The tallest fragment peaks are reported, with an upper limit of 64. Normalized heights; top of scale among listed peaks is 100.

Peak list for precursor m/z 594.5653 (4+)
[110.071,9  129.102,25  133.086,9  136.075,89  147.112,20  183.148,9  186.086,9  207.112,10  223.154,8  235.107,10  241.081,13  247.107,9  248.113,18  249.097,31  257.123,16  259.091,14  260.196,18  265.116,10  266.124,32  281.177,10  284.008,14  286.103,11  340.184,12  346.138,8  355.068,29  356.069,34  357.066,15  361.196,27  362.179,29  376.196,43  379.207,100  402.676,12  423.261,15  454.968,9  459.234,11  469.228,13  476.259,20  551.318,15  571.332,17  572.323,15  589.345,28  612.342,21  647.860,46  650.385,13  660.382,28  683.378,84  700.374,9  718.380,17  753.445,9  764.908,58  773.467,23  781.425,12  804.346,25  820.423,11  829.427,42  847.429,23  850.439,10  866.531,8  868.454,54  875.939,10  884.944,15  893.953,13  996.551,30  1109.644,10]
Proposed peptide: QHIPLEEYAANLKSMVQYLK
Confidence: almost certain
Also possible: none close
Monoisotopic mass: 2374.2355 Da
Intensity explained: 77%
Bonds covered: 18 of 19
Protein match: Isoamyl acetate-hydrolyzing esterase 1 homolog (IAH1, Q2TAA2)
Location: 100-119
Order taken from the database: Q1-H2
Matched peaks: 110.071: imm. H | 129.102: y1-H2O | 136.075: imm. Y | 147.112: y1 | 186.086: int. AN | 207.112: int. YA-CO | 235.107: int. YA | 241.081: int. EE-H2O | 248.113: b2-H2O | 249.097: b2-NH3 | 257.123: int. AAN | 259.091: int. EE | 260.196: y2 | 266.124: b2 | 340.184: int. PLE | 361.196: b3-H2O | 362.179: b3-NH3 | 379.207: b3 | 423.261: y3 | 459.234: b4-NH3 | 469.228: int. PLEE | 476.259: b4 | 551.318: y4 | 571.332: b5-H2O | 572.323: b5-NH3 | 589.345: b5 | 612.342: y10^2 | 647.860: y11^2 | 650.385: y5 | 683.378: y12^2 | 700.374: b6-H2O | 718.380: b6 | 764.908: y13^2 | 781.425: y6 | 820.423: y14-H2O^2 | 829.427: y14^2 | 847.429: b7 | 850.439: y7-H2O | 868.454: y7 | 884.944: y15-H2O^2 | 893.953: y15^2 | 996.551: y8 | 1109.644: y9

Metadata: The sample was obtained from Homo sapiens. Proteins were cut into peptides with trypsin. The fragmentation method was HCD.